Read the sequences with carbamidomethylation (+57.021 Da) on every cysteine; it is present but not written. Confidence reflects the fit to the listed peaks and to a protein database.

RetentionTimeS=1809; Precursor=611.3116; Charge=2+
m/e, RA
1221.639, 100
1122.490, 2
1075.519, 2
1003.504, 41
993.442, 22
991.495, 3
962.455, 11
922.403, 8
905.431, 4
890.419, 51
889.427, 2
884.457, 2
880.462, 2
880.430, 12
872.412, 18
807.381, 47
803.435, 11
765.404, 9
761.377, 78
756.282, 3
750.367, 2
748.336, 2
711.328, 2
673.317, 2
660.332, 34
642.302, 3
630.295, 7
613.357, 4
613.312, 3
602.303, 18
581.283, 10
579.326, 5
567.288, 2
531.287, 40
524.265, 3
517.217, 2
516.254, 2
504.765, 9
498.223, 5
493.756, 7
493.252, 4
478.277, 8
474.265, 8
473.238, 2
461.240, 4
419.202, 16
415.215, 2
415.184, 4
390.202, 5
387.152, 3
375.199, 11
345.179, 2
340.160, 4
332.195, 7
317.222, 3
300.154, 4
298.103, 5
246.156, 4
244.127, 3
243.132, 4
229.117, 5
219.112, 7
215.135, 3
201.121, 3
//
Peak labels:
246.156	y2 +AR
375.199	y3 +E
474.265	y4 +V
531.287	y5 +G
660.332	y6 +E
761.377	y7 +T
890.419	y8 +E
1003.504	y9 +L
219.112	b2 +AF
332.195	b3 +L
461.240	b4 +E
872.412	y8-H2O
493.252	y9-H2O++
673.317	b6-H2O
602.303	precursor-H2O++
243.132	int(LE)
390.202	int(FLE)
Proposed peptide: AFLETEGVEAR (confidence 99%)
Modifications: none
Formula: C53H84N14O19
Explained intensity: 47%
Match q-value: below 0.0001
Protein: Xanthine dehydrogenase small subunit (CCNA_02702, A0A0H3CB95)
Protein positions: 464-474
Organism: Caulobacter vibrioides
Measured neutral mass: 1220.609 Da
Residues the ladder does not order: A1-F2, A10-R11
Probably co-isolated: VEADPEGYWR (2+, m/z 611.28): b2 229.117, b3 300.154, b4 415.184, y4 581.283, y6 807.381, y7 922.403, y8 993.442, y9 1122.490

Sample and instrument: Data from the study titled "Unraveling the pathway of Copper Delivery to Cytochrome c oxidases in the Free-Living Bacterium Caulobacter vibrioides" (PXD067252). The biological source of the sample is Caulobacter vibrioides NA1000. Sample details: strain: NA1000; material: whole cells. Digestion was done with trypsin. Measurements were performed with timsTOF Pro as the instrument.